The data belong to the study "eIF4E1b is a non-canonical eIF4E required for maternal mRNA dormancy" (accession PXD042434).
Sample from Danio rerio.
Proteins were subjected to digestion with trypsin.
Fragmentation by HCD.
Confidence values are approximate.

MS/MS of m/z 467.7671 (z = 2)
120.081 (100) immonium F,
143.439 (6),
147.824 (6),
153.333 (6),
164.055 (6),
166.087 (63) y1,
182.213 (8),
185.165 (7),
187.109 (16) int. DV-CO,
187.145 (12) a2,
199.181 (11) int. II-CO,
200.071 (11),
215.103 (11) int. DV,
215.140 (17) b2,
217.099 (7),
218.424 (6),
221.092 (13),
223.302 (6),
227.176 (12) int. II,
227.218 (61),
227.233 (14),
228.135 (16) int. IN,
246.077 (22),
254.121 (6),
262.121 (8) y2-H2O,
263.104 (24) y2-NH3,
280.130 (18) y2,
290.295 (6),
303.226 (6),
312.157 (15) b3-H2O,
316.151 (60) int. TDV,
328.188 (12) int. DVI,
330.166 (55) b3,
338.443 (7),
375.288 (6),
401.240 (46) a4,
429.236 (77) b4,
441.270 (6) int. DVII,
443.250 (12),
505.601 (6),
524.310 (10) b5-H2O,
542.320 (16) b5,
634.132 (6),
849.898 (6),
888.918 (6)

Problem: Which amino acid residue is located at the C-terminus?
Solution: F, that is, phenylalanine.

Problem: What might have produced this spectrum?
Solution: ITDVIINF 0.99

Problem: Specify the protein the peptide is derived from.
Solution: Myosin-9 isoform X1 (myh9b, A0AC58J082), residues 782 to 789.